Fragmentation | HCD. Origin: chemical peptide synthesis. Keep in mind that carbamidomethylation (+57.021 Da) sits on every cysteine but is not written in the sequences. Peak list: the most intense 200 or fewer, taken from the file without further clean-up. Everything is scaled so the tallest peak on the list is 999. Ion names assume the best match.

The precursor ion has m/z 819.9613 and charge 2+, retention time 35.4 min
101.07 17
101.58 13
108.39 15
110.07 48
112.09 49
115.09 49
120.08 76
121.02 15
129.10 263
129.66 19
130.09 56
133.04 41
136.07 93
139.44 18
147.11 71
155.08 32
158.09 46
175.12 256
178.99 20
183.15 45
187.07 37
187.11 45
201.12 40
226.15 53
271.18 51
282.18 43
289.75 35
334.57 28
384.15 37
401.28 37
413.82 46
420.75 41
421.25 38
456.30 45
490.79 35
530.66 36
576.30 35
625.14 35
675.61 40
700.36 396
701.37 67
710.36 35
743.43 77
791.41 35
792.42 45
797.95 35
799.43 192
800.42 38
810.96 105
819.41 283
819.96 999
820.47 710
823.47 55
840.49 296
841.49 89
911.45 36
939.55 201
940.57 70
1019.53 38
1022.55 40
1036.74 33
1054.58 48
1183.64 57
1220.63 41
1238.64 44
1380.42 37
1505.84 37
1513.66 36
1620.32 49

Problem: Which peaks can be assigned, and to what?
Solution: 175.12 -> y1+ +R, 401.28 -> y3+ +IL, 743.43 -> y7+, 840.49 -> y8+ +P, 420.75 -> y8++, 939.55 -> y9+ +V, 1054.58 -> y10+ +D, 1183.64 -> y11+ +E, 187.11 -> b2+ +VS, 456.30 -> b4+ +LR, 700.36 -> b6+ +ED, 799.43 -> b7+ +V, 576.30 -> b11++, 1238.64 -> b12+ +S, 158.09 -> y1-NH3+, 271.18 -> y2-NH3+, 823.47 -> y8-NH3+, 282.18 -> b3-H2O+, 1220.63 -> b12-H2O+, 810.96 -> parent-H2O++, 819.96 -> parent++, 155.08 -> internal PG, 201.12 -> internal SL, 112.09 -> imm. R-NH3, 421.25 -> y8++ isotope, 701.37 -> b6+ isotope, 820.47 -> parent++ isotope

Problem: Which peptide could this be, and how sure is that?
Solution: VSLREDVPPGTSILR [confident, 99%]